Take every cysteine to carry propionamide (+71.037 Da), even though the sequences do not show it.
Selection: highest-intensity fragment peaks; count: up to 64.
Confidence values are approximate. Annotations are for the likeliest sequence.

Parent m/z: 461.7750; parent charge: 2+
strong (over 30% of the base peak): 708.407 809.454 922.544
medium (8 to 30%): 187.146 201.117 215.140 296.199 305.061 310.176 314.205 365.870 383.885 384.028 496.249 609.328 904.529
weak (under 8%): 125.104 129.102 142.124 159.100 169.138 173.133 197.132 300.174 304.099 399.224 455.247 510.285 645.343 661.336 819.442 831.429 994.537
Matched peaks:
310.176  y2
496.249  y3
609.328  y4
708.407  y5
809.454  y6
215.140  b2
314.205  b3
129.102  y1-H2O
197.132  b2-H2O
296.199  b3-H2O
187.146  a2
Candidate peptides:
1. ITVIWYK: 99%
PTMs: none
Theoretical neutral mass: 921.5324 Da
Cleavages seen: 5 of 6
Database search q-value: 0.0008
Source protein: Titin (A0A8P4FY84)
Order not fixed by the main ion series: Y6-K7

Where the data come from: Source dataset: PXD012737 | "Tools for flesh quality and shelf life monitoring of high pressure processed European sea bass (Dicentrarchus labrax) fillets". The sample material stems from Dicentrarchus labrax. Experimental condition: run type: pooled QC. Proteolysis was carried out with trypsin. Instrument for these spectra: TripleTOF 5600.